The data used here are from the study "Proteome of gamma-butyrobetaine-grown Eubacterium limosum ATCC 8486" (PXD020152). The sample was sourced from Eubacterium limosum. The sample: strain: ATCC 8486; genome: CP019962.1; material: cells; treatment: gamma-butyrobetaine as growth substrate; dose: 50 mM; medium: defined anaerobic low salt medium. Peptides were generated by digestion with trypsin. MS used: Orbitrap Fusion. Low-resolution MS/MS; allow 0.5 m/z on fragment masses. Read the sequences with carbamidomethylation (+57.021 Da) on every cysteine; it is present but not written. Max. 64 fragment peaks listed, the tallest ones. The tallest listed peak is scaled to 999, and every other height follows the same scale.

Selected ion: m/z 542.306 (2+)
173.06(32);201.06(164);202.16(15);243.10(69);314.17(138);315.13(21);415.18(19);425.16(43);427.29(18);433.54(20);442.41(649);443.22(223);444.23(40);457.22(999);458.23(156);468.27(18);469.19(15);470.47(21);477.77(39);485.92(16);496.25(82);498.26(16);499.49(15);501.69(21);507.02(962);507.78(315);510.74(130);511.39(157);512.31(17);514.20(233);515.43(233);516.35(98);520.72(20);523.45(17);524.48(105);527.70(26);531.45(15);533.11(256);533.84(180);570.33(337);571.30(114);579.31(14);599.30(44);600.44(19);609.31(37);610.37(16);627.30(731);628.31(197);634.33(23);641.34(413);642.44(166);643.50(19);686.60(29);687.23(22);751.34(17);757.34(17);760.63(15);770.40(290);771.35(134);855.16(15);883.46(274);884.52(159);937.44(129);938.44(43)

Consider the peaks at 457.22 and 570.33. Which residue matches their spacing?
The gap amounts to 113.11; the matching residue is leucine or isoleucine (L/I) at residue mass 113.08.

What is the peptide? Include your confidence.
AELEALPNVK (99%)

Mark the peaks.
457.22	y4
570.33	y5
641.34	y6
770.40	y7
883.46	y8
442.41	y8(2+)
507.02	y9(2+)
201.06	b2
314.17	b3
443.22	b4
514.20	b5
627.30	b6
937.44	b9
425.16	b4-H2O
496.25	b5-H2O
609.31	b6-H2O
173.06	a2
599.30	a6
533.11	precursor-H2O(2+)
444.23	b4 iso1
458.23	y4 iso1
571.30	y5 iso1
610.37	b6-H2O iso1
628.31	b6 iso1
642.44	y6 iso1
771.35	y7 iso1
884.52	y8 iso1
938.44	b9 iso1